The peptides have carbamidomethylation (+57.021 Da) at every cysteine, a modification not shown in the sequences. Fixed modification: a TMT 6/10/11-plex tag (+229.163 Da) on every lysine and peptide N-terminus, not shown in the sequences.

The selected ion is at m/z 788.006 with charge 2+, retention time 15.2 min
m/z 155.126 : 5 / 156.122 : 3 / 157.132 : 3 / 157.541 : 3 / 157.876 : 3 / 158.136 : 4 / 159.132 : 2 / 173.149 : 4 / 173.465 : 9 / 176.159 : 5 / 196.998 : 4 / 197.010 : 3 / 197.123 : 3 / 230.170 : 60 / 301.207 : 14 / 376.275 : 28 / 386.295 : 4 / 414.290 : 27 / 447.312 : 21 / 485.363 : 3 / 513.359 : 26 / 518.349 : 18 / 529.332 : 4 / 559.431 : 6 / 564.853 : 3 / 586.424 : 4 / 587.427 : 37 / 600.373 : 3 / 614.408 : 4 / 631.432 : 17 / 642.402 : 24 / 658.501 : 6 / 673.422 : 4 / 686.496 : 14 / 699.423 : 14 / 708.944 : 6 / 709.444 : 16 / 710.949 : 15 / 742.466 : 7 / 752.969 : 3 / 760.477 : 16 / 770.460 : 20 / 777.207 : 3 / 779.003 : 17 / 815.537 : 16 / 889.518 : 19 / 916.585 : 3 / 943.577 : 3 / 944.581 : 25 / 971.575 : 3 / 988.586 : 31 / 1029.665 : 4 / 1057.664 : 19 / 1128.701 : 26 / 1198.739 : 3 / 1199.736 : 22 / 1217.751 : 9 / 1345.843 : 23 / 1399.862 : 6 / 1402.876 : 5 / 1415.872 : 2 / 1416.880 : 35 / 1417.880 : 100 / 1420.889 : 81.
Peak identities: 230.170 = intact tag | 376.275 = y1 | 447.312 = y2 | 518.349 = y3 | 529.332 = b5²⁺ | 559.431 = a1 | 564.853 = b6²⁺ | 587.427 = b1 | 600.373 = b7²⁺ | 614.408 = y4-NH3 | 631.432 = y4 | 658.501 = a2 | 686.496 = b2 | 742.466 = y5-H2O | 760.477 = y5 | 779.003 = precursor-H2O²⁺ | 815.537 = b3 | 889.518 = y6 | 916.585 = a4 | 944.581 = b4 | 988.586 = y7 | 1029.665 = a5 | 1057.664 = b5 | 1128.701 = b6 | 1199.736 = b7
Putative peptide: KVEELAAK [near certain]
Modified residues: only the fixed ones
Elemental formula: C63[13C]12H130N13[15N]3O19
Monoisotopic mass: 1574.0012 Da
Share of listed intensity explained: 46%
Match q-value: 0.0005
Protein's organism: Chaetomium thermophilum
Precursor neutral mass: 1573.997 Da

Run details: The sample was prepared from Thermochaetoides thermophila. Experimental condition: strain: CGMCC 3.17990; material: mycelium; medium: CCM medium; time: 3 days growth; temperature: 30, 50 and 55 °C mixed in one TMT set; fraction: 5. Protease for the digest: trypsin. These are HCD spectra acquired on Q Exactive Plus.